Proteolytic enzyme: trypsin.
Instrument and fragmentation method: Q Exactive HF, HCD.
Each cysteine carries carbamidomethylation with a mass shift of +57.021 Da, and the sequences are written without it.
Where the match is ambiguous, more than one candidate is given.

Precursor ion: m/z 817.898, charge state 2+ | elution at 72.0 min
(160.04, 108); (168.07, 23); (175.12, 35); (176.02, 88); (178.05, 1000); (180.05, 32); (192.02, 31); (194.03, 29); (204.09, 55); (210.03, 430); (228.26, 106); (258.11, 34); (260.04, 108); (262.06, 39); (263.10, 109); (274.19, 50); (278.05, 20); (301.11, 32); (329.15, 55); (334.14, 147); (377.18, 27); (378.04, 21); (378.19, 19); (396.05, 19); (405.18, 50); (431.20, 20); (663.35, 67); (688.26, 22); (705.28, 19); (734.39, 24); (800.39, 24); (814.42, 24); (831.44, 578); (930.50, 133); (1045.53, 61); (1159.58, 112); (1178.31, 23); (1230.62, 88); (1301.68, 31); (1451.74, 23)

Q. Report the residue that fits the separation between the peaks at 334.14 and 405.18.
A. Observed 71.04, residue mass 71.04, matched to alanine (A).

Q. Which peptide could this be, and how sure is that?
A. FDAAANDVPAPYEVR - confident

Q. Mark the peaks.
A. 175.12 = y1 | 258.11 = internal DAA | 263.10 = b2 | 274.19 = y2 | 301.11 = internal AND | 329.15 = internal NDV | 334.14 = b3 | 377.18 = a4 | 405.18 = b4 | 663.35 = y5 | 688.26 = b7-NH3 | 705.28 = b7 | 734.39 = y6 | 814.42 = y7-NH3 | 831.44 = y7 | 930.50 = y8 | 1045.53 = y9 | 1159.58 = y10 | 1230.62 = y11

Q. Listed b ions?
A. b2, b3, b4 and b7.

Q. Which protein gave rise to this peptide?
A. Protein disulfide-isomerase (LOC112462293, A0A6J1QS26, Temnothorax curvispinosus), residues 421 to 435 (not unique: other genes encoding it, 1).

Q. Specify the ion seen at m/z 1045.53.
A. mz=1045.53; ion=y9; description=the last 9 residues (DVPAPYEVR), charge 1+

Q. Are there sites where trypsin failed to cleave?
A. Zero.